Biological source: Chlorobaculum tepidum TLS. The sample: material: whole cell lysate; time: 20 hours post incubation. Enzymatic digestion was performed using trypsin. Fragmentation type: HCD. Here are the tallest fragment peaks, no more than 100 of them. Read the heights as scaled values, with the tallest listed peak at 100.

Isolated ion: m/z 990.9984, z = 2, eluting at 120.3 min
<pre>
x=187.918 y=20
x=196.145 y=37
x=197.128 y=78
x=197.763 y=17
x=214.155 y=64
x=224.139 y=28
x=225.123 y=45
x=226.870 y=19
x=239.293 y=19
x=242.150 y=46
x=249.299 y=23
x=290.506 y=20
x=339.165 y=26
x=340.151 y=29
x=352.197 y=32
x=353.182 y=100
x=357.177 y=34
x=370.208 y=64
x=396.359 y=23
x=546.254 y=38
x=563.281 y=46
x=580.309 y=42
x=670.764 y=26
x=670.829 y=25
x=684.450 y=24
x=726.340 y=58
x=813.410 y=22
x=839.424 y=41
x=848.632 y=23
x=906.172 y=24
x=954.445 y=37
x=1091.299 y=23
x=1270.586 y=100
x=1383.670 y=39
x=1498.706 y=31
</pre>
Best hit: QLQLDIGTSADLYQNSSK
Probability correct: 99%
Share of listed intensity explained: 64%; Protein match: DUF1207 domain-containing protein (CT1801, Q8KBI6); Protein positions: 61-78; Organism: Chlorobaculum tepidum; Measured neutral mass: 1979.982 Da; Order not fixed by the main ion series: Q1-L2, G7-A10, Q14-K18
Labelled peaks: 353.182 b3-17, 1270.586 y12, 370.208 b3, 214.155 a2, 726.340 y6, 563.281 y5, 242.150 b2, 225.123 b2-17, 580.309 b5-18, 839.424 y7, 1383.670 y13, 546.254 y5-17, 954.445 y8, 357.177 int. QLD, 352.197 b3-18, 1498.706 y14, 224.139 b2-18